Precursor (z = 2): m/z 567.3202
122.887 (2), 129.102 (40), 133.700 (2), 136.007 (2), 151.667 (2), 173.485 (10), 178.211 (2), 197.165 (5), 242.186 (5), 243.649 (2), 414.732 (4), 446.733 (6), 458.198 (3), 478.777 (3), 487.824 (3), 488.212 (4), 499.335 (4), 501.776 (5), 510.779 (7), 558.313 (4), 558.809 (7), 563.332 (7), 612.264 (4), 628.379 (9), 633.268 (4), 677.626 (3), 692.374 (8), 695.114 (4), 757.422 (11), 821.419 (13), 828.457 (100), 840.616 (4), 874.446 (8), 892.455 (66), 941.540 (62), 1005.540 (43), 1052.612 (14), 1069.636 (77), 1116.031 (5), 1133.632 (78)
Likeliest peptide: KLAEEM(ox)RKL (prob. 99%)
Mods: oxidation on M6; Molecular formula: C48H88N14O15S; Intensity explained: 68%; Precursor neutral mass: 1132.626 Da
Annotation:
122.887 2 unknown
129.102 40 unknown
133.700 2 unknown
136.007 2 unknown
151.667 2 unknown
173.485 10 unknown
178.211 2 unknown
197.165 5 unknown
242.186 5 b2
243.649 2 unknown
414.732 4 y7-64(2+)
446.733 6 y7(2+)
458.198 3 unknown
478.777 3 unknown
487.824 3 unknown
488.212 4 unknown
499.335 4 y4-64
501.776 5 b8(2+)
510.779 7 unknown
558.313 4 precursor-18(2+)
558.809 7 precursor-17(2+)
563.332 7 y4
612.264 4 unknown
628.379 9 y5-64
633.268 4 unknown
677.626 3 unknown
692.374 8 y5
695.114 4 unknown
757.422 11 y6-64
821.419 13 y6
828.457 100 y7-64
840.616 4 unknown
874.446 8 b7
892.455 66 y7
941.540 62 y8-64
1005.540 43 y8
1052.612 14 unknown
1069.636 77 unknown
1116.031 5 unknown
1133.632 78 precursor

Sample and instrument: Sample: Homo sapiens. Sample conditions: run type: fraction series; strain: SK-N-MC expressing HLA-A*02:01; material: cells; health: Ewing sarcoma; treatment: untreated; extract: HLA class I peptides (bb7.2 immunoprecipitation); fraction: 5. Enzyme field: none; sample not digested. Instrument used: Orbitrap Fusion.